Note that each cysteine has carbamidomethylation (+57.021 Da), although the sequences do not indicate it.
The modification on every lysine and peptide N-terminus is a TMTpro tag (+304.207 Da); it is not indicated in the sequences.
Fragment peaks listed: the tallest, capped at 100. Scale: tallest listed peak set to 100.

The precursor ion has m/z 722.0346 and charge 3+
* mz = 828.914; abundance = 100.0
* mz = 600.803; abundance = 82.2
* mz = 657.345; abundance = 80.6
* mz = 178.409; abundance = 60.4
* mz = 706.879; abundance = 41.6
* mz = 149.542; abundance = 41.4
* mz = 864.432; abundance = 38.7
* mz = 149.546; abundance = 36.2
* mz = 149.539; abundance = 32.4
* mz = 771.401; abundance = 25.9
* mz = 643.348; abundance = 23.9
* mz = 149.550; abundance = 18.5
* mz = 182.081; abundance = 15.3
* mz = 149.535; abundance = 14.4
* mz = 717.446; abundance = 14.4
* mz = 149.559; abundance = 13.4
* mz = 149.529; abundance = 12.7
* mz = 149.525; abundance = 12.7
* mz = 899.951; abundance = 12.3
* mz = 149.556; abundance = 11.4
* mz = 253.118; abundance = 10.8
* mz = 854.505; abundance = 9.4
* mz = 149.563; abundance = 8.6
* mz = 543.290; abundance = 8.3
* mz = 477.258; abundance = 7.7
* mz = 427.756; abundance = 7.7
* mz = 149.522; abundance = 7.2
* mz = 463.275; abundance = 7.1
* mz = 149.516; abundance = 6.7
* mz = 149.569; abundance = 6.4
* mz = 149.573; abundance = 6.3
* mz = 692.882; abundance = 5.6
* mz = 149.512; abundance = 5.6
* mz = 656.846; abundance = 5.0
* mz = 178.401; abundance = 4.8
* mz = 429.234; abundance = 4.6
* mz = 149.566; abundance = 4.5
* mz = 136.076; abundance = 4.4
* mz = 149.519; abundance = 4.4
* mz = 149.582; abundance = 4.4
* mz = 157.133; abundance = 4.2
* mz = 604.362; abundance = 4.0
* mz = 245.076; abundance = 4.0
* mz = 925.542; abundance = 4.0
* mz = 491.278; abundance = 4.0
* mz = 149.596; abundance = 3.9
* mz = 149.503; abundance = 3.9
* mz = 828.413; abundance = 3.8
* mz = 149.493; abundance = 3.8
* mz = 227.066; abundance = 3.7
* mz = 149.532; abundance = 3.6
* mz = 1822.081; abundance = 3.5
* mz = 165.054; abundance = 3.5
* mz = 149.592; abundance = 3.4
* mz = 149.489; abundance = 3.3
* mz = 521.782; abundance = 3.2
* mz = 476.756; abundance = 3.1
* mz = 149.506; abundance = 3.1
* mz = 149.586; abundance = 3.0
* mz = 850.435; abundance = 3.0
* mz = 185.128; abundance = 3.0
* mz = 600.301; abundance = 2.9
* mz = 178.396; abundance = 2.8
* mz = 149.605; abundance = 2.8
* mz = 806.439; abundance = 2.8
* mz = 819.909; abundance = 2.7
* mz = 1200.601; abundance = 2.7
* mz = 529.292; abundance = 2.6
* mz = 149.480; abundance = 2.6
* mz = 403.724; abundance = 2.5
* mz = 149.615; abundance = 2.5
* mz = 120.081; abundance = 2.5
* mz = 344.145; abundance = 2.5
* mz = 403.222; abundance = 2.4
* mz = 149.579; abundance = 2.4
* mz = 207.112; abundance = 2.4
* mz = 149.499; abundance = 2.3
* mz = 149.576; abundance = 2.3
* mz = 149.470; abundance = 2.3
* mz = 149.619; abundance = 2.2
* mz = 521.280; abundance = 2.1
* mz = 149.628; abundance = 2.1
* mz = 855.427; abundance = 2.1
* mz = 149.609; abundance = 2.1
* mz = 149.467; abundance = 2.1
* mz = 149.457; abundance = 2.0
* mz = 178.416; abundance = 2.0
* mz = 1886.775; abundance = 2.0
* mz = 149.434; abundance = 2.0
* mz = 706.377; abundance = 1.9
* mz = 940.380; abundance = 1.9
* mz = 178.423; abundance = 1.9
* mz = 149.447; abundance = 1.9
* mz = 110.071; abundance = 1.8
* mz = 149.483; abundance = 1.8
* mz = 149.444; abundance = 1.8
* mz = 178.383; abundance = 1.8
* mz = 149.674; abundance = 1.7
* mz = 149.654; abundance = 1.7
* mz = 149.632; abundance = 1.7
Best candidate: ADIIHACDIVEDAAIAY
Probability correct: 99%
Other candidates: none in contention
Formula: C89[13C]7H151N21[15N]2O31S; Calculated monoisotopic mass: 2163.0843 Da; Error: -1.1 ppm; Share of listed intensity explained: 51%; Cleavages seen: 15 of 16; Source protein: Phenylalanine--tRNA ligase beta subunit (FARSB, Q9NSD9); Species: Homo sapiens; Neutral mass: 2163.082 Da; Termini: one end was not made by the enzyme
Explained peaks:
828.914 b12++
600.803 b8++
657.345 b9++
706.879 b10++
864.432 b13++
771.401 b11++
182.081 y1
717.446 b4
899.951 b14++
253.118 y2
854.505 b5
543.290 b7++
427.756 b5++
463.275 b6++
136.076 Y immonium
157.133 internal AI-CO
604.362 b3
245.076 internal ED
925.542 b6
491.278 b2
828.413 y15-H2O++
227.066 internal ED-H2O
185.128 internal AI
819.909 b12-H2O++
1200.601 b8
344.145 internal VED
855.427 b13-H2O++
110.071 H immonium

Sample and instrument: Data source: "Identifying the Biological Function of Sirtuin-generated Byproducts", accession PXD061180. The origin of the sample is Homo sapiens. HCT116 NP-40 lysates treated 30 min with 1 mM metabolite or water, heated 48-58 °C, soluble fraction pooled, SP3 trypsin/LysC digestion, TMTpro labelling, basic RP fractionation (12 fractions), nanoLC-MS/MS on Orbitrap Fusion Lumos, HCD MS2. Sample conditions: strain: HCT116; material: cell lysate; extract: soluble fraction after 48-58 °C heat gradient; multiplexed treatments: water control, O-acetyl-ADP-ribose, ADP-ribose, nicotinamide, NAD, AMP (1 mM each). Protein cleavage by trypsin. Spectra from Orbitrap Fusion Lumos, fragmentation method HCD.